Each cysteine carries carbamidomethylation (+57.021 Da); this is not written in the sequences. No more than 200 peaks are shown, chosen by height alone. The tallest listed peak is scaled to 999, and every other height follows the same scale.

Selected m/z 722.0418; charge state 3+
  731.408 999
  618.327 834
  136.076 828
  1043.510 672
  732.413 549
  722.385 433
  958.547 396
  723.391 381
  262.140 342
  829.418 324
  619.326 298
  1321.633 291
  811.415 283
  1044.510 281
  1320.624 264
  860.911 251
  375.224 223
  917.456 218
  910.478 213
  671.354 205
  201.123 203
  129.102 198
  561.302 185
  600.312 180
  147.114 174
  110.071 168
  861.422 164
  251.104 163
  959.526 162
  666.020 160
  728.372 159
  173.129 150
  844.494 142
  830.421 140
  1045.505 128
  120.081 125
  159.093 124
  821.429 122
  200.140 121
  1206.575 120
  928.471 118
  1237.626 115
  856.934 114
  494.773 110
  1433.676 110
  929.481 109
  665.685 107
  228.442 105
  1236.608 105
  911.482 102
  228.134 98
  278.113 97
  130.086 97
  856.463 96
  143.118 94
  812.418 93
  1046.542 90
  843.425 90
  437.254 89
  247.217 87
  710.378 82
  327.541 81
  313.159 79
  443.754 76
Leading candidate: SLVHYAGTVDYNIIGWLDK (prob. 99%)
Calculated monoisotopic mass: 2163.1001 Da
Mass error: +1.6 ppm
Bond coverage: 16 of 18
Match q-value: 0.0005
From protein: Myosin-4 (Myh4, Q29RW1)
Neutral mass: 2163.104 Da
Fragment assignments: 147.114 is y1 | 262.140 is y2 | 375.224 is y3 | 561.302 is y4 | 618.327 is y5 | 731.408 is y6 | 844.494 is y7 | 958.547 is y8 | 1236.608 is y10 | 201.123 is b2 | 437.254 is b4 | 600.312 is b5 | 671.354 is b6 | 728.372 is b7 | 829.418 is b8 | 1043.510 is b10 | 1206.575 is b11 | 1320.624 is b12 | 129.102 is y1-18 | 130.086 is y1-17 | 811.415 is b8-18 | 910.478 is b9-18 | 173.129 is a2 | 200.140 is internal NI-28 | 228.134 is internal NI | 278.113 is internal YN | 110.071 is imm(H) | 136.076 is imm(Y) | 159.093 is imm(W) | 619.326 is y5 M+1 | 732.413 is y6 M+1 | 812.418 is b8-18 M+1 | 830.421 is b8 M+1 | 911.482 is b9-18 M+1 | 1044.510 is b10 M+1 | 1045.505 is b10 M+2 | 1321.633 is b12 M+1

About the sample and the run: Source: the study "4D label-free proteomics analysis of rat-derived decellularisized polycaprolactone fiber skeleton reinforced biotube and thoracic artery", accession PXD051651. In terms of species, the sample is from Rattus norvegicus. Sample details: material: decellularized polycaprolactone fiber reinforced biotube. The peptides come from proteins digested with trypsin. The fragmentation method was HCD, and the measurements were made on Orbitrap Fusion.